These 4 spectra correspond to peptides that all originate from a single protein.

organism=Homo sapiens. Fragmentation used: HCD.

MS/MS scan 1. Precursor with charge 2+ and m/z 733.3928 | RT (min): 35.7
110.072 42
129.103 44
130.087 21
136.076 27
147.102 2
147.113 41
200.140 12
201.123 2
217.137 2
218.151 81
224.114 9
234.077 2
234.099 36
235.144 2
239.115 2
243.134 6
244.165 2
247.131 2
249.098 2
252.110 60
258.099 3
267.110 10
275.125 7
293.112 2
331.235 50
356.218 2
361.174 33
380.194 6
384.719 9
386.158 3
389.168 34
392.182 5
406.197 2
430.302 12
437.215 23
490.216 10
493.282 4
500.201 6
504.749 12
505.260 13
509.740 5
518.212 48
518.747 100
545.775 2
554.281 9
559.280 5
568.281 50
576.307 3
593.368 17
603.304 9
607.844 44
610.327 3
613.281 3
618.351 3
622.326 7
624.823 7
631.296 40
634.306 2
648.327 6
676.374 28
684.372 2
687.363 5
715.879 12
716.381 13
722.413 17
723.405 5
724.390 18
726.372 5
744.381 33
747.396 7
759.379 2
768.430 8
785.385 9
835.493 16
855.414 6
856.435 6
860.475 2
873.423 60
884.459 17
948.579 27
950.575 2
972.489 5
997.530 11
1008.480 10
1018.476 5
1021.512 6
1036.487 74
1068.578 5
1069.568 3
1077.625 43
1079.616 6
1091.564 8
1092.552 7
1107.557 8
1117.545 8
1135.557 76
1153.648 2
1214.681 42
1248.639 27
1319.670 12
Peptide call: GGHHELIEYVIAK
Estimated confidence: high
Annotated peaks: y1 = 147.113 | y2 = 218.151 | y3 = 331.235 | y4 = 430.302 | y5 = 593.368 | y6 = 722.413 | y7 = 835.493 | y8 = 948.579 | y9 = 1077.625 | y10 = 1214.681 | y10²⁺ = 607.844 | y11²⁺ = 676.374 | b3 = 252.110 | b4 = 389.168 | b5 = 518.212 | b6 = 631.296 | b7 = 744.381 | b8 = 873.423 | b8²⁺ = 437.215 | b9 = 1036.487 | b9²⁺ = 518.747 | b10 = 1135.557 | b10²⁺ = 568.281 | b11 = 1248.639 | b11²⁺ = 624.823 | b12 = 1319.670 | y1-H2O = 129.103 | y1-NH3 = 130.087 | y2-H2O = 200.140 | y2-NH3 = 201.123 | b3-H2O = 234.099 | b5-H2O = 500.201 | b6-H2O = 613.281 | b7-H2O = 726.372 | b8-H2O = 855.414 | b9-H2O = 1018.476 | b9-H2O²⁺ = 509.740 | b10-H2O = 1117.545 | b10-H2O²⁺ = 559.280 | a3 = 224.114 | a4 = 361.174 | a5 = 490.216 | a6 = 603.304 | a7 = 716.381 | a10 = 1107.557 | prec-H2O²⁺ = 724.390 | int HE-CO = 239.115 | int EL = 243.134 | int HH-CO = 247.131 | int HE-H2O = 249.098 | int HE = 267.110 | int HH = 275.125 | int EY = 293.112 | int ELI = 356.218 | int HEL = 380.194 | int EYV = 392.182 | int IEY = 406.197 | H immonium = 110.072 | Y immonium = 136.076

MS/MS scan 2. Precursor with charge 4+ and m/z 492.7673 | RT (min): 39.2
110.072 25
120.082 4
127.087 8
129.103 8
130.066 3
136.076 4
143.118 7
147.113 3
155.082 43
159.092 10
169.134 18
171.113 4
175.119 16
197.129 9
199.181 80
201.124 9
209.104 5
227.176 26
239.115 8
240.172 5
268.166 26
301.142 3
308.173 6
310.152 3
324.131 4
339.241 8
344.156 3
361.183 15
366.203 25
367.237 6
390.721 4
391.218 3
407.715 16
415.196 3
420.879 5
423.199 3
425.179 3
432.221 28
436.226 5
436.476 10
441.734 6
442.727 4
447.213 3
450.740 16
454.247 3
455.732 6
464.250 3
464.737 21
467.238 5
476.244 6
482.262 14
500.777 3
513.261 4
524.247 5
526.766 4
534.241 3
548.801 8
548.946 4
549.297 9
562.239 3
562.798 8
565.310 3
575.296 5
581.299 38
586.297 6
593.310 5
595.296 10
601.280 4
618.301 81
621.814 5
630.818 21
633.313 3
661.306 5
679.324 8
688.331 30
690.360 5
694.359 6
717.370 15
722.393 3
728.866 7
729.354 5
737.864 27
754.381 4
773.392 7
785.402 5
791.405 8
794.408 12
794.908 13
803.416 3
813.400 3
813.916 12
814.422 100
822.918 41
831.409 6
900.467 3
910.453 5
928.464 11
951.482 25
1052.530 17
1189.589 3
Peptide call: ILPGLVDAHTHPVWAGER
Estimated confidence: high
Annotated peaks: y1 = 175.119 | y3 = 361.183 | y4 = 432.221 | y5 = 618.301 | y6 = 717.370 | y7 = 814.422 | y7²⁺ = 407.715 | y8 = 951.482 | y8²⁺ = 476.244 | y9 = 1052.530 | y9²⁺ = 526.766 | y10 = 1189.589 | y10²⁺ = 595.296 | y11²⁺ = 630.818 | y11³⁺ = 420.879 | y12²⁺ = 688.331 | y13²⁺ = 737.864 | y14²⁺ = 794.408 | y15²⁺ = 822.918 | y15³⁺ = 548.946 | y16³⁺ = 581.299 | y16⁴⁺ = 436.226 | b2 = 227.176 | y3-NH3 = 344.156 | y4-NH3 = 415.196 | y5-NH3 = 601.280 | y5-NH3²⁺ = 301.142 | y8-H2O²⁺ = 467.238 | y10-H2O²⁺ = 586.297 | y11-H2O²⁺ = 621.814 | y12-H2O²⁺ = 679.324 | y13-H2O²⁺ = 728.866 | y13-NH3²⁺ = 729.354 | y14-H2O²⁺ = 785.402 | y15-H2O²⁺ = 813.916 | a2 = 199.181 | int PG-CO = 127.087 | int GL-CO = 143.118 | int PG = 155.082 | int PV-CO = 169.134 | int GL = 171.113 | int PV = 197.129 | int AH = 209.104 | int HT = 239.115 | int LPG = 268.166 | int AHT = 310.152 | int DAH = 324.131 | int PGLV = 367.237 | int VDAH = 423.199 | int DAHT = 425.179 | int AHTH = 447.213 | int PVWA = 454.247 | int PGLVD = 482.262 | H immonium = 110.072 | W immonium = 159.092 | y16⁴⁺ iso1 = 436.476 | y14²⁺ iso1 = 794.908

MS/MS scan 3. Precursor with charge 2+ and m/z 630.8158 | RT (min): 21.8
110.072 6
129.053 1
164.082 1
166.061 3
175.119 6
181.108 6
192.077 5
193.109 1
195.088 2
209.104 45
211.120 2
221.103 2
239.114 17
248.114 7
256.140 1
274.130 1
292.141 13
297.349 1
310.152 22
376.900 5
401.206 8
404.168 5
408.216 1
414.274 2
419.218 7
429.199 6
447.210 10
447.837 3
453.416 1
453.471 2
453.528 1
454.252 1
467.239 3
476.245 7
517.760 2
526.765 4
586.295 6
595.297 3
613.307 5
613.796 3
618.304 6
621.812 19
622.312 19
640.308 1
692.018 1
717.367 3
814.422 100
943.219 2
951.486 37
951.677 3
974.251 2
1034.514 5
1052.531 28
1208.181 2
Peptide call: AHTHPVWAGER
Estimated confidence: high
Annotated peaks: y1 = 175.119 | y5 = 618.304 | y6 = 717.367 | y7 = 814.422 | y8 = 951.486 | y8²⁺ = 476.245 | y9 = 1052.531 | y9²⁺ = 526.765 | y10²⁺ = 595.297 | b2 = 209.104 | b3 = 310.152 | b4 = 447.210 | y8-H2O²⁺ = 467.239 | y9-H2O = 1034.514 | y9-H2O²⁺ = 517.760 | y10-H2O²⁺ = 586.295 | b3-H2O = 292.141 | b4-H2O = 429.199 | a2 = 181.108 | a4 = 419.218 | prec-H2O²⁺ = 621.812 | int HT-CO = 211.120 | int HT-H2O = 221.103 | int HT = 239.114 | int PVWAGE = 640.308 | H immonium = 110.072 | prec-H2O²⁺ iso1 = 622.312

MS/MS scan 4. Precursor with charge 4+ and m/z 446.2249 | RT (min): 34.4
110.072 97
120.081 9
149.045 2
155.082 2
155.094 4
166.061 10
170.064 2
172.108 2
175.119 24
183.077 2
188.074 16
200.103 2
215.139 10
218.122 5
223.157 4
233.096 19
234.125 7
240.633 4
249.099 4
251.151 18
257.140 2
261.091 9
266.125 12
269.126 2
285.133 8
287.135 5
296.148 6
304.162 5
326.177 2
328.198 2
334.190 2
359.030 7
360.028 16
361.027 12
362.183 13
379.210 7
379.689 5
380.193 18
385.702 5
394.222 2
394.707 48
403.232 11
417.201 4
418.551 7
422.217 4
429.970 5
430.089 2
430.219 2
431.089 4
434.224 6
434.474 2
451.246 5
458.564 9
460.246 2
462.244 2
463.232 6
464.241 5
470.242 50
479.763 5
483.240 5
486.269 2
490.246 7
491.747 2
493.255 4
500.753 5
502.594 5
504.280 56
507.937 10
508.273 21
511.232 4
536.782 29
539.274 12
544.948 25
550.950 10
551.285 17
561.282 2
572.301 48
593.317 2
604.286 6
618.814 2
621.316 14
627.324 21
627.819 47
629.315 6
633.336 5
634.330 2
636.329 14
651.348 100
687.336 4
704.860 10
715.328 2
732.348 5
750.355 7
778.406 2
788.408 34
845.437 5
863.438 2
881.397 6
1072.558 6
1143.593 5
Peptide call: MEIHQAGGGIHFTVER
Estimated confidence: high
Annotated peaks: y1 = 175.119 | y2 = 304.162 | y3 = 403.232 | y4 = 504.280 | y5 = 651.348 | y5²⁺ = 326.177 | y6 = 788.408 | y6²⁺ = 394.707 | y7²⁺ = 451.246 | y8²⁺ = 479.763 | y9²⁺ = 508.273 | y10 = 1072.558 | y10²⁺ = 536.782 | y11 = 1143.593 | y11²⁺ = 572.301 | y12²⁺ = 636.329 | y13²⁺ = 704.860 | y13³⁺ = 470.242 | y14³⁺ = 507.937 | y15³⁺ = 550.950 | b2 = 261.091 | b4 = 511.232 | b9 = 881.397 | y2-NH3 = 287.135 | y4-H2O = 486.269 | y5-H2O = 633.336 | y6-H2O²⁺ = 385.702 | y12-H2O²⁺ = 627.324 | y12-NH3²⁺ = 627.819 | a2 = 233.096 | a4 = 483.240 | int QA-CO = 172.108 | int QA = 200.103 | int IH-CO = 223.157 | int IH = 251.151 | int HF-CO = 257.140 | int HQ = 266.125 | int HF = 285.133 | int EIH-H2O = 362.183 | int IHQ = 379.210 | int EIH = 380.193 | H immonium = 110.072 | F immonium = 120.081 | y15³⁺ iso1 = 551.285

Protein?
Probable imidazolonepropionase (AMDHD1, Q96NU7).

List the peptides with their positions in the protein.
ILPGLVDAHTHPVWAGER (79-96), AHTHPVWAGER (86-96), MEIHQAGGGIHFTVER (110-125), GGHHELIEYVIAK (407-419).

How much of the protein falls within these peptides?
47 of 426 residues, which is 11%.